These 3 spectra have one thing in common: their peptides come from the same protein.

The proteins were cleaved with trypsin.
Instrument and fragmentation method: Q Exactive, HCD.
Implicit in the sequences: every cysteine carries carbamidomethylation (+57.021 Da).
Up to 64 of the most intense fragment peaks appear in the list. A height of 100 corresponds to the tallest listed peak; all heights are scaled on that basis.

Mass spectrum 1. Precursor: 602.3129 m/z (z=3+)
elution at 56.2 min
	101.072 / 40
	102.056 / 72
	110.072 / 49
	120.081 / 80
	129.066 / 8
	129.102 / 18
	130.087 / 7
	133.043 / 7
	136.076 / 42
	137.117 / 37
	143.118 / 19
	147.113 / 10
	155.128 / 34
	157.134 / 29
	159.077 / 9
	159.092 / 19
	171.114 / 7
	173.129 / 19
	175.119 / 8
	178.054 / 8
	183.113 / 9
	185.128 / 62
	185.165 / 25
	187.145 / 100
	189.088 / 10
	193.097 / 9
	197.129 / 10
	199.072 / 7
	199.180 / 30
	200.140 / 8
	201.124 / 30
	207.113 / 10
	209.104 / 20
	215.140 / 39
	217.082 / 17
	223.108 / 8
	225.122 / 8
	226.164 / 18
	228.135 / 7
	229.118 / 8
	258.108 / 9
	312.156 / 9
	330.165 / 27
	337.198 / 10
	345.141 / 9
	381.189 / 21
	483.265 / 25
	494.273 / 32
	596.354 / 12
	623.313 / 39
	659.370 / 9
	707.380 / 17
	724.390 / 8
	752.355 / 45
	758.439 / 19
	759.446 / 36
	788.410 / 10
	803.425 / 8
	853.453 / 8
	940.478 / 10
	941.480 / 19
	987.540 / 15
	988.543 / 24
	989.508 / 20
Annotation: 155.13 -> y1 +K[Label:13C(6)15N(2)], 226.16 -> y2 +A, 483.27 -> y4 +EQ, 596.35 -> y5 +L, 853.45 -> y7 +EQ, 940.48 -> y8 +S, 209.10 -> b2 +HA, 381.19 -> b4 +TA, 494.27 -> b5 +L, 623.31 -> b6 +E, 312.16 -> b6 2+, 752.36 -> b7 +E, 137.12 -> y1-H2O, 337.20 -> y3-NH3, 707.38 -> y6-NH3, 330.17 -> internal ELS, 345.14 -> internal SEQ, 101.07 -> imm(Q), 102.06 -> imm(E), 110.07 -> imm(H)
Top candidate: HATALEELSEQLEQAK[Label:13C(6)15N(2)] [0.99]

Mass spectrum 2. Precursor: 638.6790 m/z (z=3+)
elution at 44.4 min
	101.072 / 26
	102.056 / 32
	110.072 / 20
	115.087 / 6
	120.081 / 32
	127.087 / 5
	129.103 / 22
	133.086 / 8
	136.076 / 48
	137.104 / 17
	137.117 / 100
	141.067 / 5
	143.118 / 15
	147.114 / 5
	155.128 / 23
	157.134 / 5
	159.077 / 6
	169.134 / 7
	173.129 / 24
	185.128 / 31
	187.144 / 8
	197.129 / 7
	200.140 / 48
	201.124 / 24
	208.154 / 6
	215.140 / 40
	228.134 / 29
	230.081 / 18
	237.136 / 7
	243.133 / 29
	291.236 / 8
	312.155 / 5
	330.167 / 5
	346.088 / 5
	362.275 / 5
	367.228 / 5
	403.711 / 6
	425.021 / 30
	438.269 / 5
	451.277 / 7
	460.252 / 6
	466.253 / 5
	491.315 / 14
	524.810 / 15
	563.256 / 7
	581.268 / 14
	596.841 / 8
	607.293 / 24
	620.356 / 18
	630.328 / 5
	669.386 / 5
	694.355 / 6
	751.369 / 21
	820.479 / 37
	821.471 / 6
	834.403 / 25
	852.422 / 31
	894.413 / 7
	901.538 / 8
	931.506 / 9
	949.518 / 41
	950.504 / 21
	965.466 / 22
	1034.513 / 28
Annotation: 155.13 -> y1 +K[Label:13C(6)15N(2)], 291.24 -> y2 +K[Label:13C(6)15N(2)], 362.28 -> y3 +A, 491.32 -> y4 +E, 620.36 -> y5 +E, 367.23 -> y6 2+ +L, 820.48 -> y7 +S, 949.52 -> y8 +E, 581.27 -> b5, 694.36 -> b6 +L, 751.37 -> b7 +G, 852.42 -> b8 +T, 137.12 -> y1-H2O, 173.13 -> y3-NH3 2+, 931.51 -> y8-H2O, 466.25 -> y8-H2O 2+, 563.26 -> b5-H2O, 834.40 -> b8-H2O, 312.16 -> internal IES-H2O, 330.17 -> internal IES, 346.09 -> internal DDD, 102.06 -> imm(E)
Top candidate: K[Label:13C(6)15N(2)]VDDDLGTIESLEEAK[Label:13C(6)15N(2)]K[Label:13C(6)15N(2)] [0.99]

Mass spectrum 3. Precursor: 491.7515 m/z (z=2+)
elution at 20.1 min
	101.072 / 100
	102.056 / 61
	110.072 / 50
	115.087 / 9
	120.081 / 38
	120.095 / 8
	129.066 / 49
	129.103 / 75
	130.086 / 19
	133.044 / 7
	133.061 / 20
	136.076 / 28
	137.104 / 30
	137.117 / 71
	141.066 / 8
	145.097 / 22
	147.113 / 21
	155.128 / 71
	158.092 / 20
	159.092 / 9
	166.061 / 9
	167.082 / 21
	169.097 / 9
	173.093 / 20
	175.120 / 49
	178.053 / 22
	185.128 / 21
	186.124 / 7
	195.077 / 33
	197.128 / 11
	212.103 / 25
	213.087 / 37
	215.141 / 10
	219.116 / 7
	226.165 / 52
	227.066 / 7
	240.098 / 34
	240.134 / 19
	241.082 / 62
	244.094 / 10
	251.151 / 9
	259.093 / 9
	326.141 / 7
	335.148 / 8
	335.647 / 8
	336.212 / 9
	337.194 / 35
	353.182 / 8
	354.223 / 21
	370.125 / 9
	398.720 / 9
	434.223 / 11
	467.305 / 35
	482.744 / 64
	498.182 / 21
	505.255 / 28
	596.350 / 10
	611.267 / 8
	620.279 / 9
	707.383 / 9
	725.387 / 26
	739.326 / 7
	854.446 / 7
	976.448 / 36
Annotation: 155.13 -> y1 +K[Label:13C(6)15N(2)], 226.17 -> y2 +A, 354.22 -> y3 +Q, 467.31 -> y4 +L, 596.35 -> y5 +E, 725.39 -> y6 +E, 854.45 -> y7 +E, 137.12 -> y1-H2O, 336.21 -> y3-H2O, 337.19 -> y3-NH3, 707.38 -> y6-H2O, 240.10 -> b2-H2O, 241.08 -> b2-NH3, 370.13 -> b3-NH3, 498.18 -> b4-H2O, 611.27 -> b5-H2O, 739.33 -> b6-H2O, 101.07 -> a1, 482.74 -> precursor-H2O 2+, 102.06 -> imm(E)
Top candidate: QEEELQAK[Label:13C(6)15N(2)] [0.99]

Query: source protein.
Myosin-10 (MYH10, P35580, Homo sapiens).